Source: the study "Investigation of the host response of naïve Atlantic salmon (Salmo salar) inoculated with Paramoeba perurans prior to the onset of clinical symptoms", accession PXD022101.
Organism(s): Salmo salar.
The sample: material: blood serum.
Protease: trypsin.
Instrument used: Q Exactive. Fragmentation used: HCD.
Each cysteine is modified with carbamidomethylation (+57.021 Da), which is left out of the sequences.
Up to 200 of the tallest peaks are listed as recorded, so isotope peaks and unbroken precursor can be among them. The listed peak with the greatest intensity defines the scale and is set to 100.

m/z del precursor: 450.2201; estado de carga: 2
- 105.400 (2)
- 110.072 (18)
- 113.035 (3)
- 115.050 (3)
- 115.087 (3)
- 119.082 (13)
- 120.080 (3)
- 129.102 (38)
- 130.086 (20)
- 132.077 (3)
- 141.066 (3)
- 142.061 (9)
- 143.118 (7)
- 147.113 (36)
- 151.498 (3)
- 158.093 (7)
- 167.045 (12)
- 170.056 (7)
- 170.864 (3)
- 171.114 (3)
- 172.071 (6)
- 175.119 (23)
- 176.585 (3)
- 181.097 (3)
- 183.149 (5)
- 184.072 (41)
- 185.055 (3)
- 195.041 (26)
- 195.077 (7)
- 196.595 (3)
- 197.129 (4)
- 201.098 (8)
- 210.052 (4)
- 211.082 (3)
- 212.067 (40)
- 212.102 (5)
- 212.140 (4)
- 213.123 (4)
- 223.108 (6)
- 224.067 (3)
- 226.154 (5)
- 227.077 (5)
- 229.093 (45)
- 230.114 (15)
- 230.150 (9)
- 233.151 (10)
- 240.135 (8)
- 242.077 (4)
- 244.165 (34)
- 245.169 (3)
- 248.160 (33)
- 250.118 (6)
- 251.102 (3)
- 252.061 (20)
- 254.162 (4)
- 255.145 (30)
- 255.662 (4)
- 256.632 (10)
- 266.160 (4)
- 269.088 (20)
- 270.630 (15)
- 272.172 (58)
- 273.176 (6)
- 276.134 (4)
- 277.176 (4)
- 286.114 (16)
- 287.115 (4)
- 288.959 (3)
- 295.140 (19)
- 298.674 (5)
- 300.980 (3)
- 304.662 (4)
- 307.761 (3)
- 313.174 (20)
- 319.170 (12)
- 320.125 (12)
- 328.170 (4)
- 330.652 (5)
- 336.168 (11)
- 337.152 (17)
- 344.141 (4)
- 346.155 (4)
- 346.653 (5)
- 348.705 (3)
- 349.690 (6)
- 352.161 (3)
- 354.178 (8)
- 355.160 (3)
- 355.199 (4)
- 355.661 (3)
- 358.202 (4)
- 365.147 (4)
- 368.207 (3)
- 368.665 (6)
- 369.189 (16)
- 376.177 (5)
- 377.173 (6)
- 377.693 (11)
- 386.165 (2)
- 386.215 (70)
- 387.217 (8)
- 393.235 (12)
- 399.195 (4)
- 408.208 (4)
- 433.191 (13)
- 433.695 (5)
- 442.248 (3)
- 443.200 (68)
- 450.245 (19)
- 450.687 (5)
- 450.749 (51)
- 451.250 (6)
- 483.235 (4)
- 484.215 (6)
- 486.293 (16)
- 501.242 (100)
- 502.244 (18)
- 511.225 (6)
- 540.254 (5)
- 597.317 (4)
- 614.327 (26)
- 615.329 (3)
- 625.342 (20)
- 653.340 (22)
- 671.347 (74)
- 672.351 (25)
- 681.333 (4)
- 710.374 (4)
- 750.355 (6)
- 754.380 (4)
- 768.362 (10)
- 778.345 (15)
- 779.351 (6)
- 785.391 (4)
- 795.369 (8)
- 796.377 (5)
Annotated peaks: y1 = 175.119; y2 = 272.172; y3 = 386.215; y4 = 501.242; y5 = 614.327; y6 = 671.347; y7 = 785.391; b2 = 229.093; b3 = 286.114; b4 = 399.195; y1-NH3 = 158.093; y2-H2O = 254.162; y2-NH3 = 255.145; y3-H2O = 368.207; y3-NH3 = 369.189; y4-H2O = 483.235; y4-NH3 = 484.215; y6-H2O = 653.340; y7-NH3 = 768.362; b2-H2O = 211.082; b2-NH3 = 212.067; b3-NH3 = 269.088; a2 = 201.098; internal-GI-CO = 143.118; internal-GI = 171.114; internal-NG = 172.071; internal-NP = 212.102; y2 13C = 273.176; b3 13C = 287.115; y3 13C = 387.217; y4 13C = 502.244; y5 13C = 615.329; y6 13C = 672.351
Call: NNGIDNPR 99%
Modifications: none | Molecular formula: C35H58N14O14 | Calculated monoisotopic mass: 898.4257 Da | Precursor mass error: -0.1 ppm | Share of listed intensity explained: 41% | Bonds covered: 7 of 7 | Protein: Uncharacterized protein isoform X1 (LOC106581124, A0ABM3DIW4) | Residues: 267-274 | Species: Salmo salar | Measured neutral mass: 898.426 Da | Residues whose order the peaks leave open: none